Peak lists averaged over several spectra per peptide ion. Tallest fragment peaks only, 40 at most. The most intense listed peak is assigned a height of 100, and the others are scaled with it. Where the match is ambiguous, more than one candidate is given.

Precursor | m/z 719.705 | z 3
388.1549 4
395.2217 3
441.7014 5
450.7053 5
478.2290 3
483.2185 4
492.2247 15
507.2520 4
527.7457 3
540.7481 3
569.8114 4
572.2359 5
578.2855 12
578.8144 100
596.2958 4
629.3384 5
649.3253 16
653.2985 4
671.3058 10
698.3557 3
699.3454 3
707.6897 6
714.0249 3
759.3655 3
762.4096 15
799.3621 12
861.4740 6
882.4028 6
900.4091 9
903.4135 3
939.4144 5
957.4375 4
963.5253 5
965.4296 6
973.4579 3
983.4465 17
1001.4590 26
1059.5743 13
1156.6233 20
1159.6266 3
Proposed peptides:
1. SHYPSVQTTPPTVLAAIC(cam)SK (almost certain, 99%)
Modified residues: carbamidomethylation on C18
Cleavages seen: 12 of 19
Residues the ladder does not order: S1-Y3, P4-S5, P11-T12, I17-K20
Fragment matches:
388.1549 4 b3
395.2217 3 internal PPTV
441.7014 5 b8-H2O²⁺
450.7053 5 b8²⁺
478.2290 3 unassigned
483.2185 4 unassigned
492.2247 15 b9-H2O²⁺
507.2520 4 y4
527.7457 3 unassigned
540.7481 3 b10-H2O²⁺
569.8114 4 y11-H2O²⁺
572.2359 5 b5
578.2855 12 y5
578.8144 100 y11²⁺
596.2958 4 unassigned
629.3384 5 y12²⁺
649.3253 16 y6
653.2985 4 b6-H2O
671.3058 10 b6
698.3557 3 unassigned
699.3454 3 unassigned
707.6897 6 unassigned
714.0249 3 parent-NH3³⁺
759.3655 3 unassigned
762.4096 15 y7
799.3621 12 b7
861.4740 6 y8
882.4028 6 b8-H2O
900.4091 9 b8
903.4135 3 unassigned
939.4144 5 unassigned
957.4375 4 unassigned
963.5253 5 unassigned
965.4296 6 unassigned
973.4579 3 a9
983.4465 17 b9-H2O
1001.4590 26 b9
1059.5743 13 y10
1156.6233 20 y11
1159.6266 3 unassigned

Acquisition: The sample is from Zea mays. Which fragmentation method? CID.